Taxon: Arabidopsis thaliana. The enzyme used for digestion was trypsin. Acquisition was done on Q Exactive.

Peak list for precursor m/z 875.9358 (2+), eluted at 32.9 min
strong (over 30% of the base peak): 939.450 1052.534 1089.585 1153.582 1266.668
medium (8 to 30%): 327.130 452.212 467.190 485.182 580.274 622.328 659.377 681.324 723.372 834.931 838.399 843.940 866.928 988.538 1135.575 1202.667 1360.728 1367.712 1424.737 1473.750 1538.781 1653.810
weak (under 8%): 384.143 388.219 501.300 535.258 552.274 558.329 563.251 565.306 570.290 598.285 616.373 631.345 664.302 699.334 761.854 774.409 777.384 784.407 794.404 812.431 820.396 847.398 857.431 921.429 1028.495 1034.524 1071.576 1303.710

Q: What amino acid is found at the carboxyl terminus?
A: K (lysine).

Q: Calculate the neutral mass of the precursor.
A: 1749.857 Da, where the mass equals 2 times (m/z − 1.00728).

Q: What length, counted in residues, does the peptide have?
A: Number of residues: 17.

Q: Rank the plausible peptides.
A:
* PDNGTITITDTGIGM(+15.99)TK - 99%

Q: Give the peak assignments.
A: 565.306 y5, 622.328 y6 +G, 723.372 y7 +T, 838.399 y8 +D, 939.450 y9 +T, 1052.534 y10 +I, 1153.582 y11 +T, 1266.668 y12 +I, 1367.712 y13 +T, 1424.737 y14 +G, 1538.781 y15 +N, 1653.810 y16 +D, 327.130 b3 +PDN, 598.285 b6 +GTI, 699.334 b7 +T, 1028.495 b10 +ITD, 388.219 y4-CH4SO, 558.329 y6-CH4SO, 659.377 y7-CH4SO, 820.396 y8-H2O, 921.429 y9-H2O, 988.538 y10-CH4SO, 1034.524 y10-H2O, 1089.585 y11-CH4SO, 1135.575 y11-H2O, 1202.667 y12-CH4SO, 1303.710 y13-CH4SO, 467.190 b5-H2O, 580.274 b6-H2O, 681.324 b7-H2O, 794.404 b8-H2O, 570.290 a6, 843.940 parent-CH4SO^2+, 866.928 parent-H2O^2+

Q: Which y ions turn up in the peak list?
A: y5, y6, y7, y8, y9, y10, y11, y12, y13, y14, y15 and y16.

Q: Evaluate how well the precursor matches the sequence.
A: Using the theoretical m/z of 875.9300, one obtains an error of +6.6 ppm.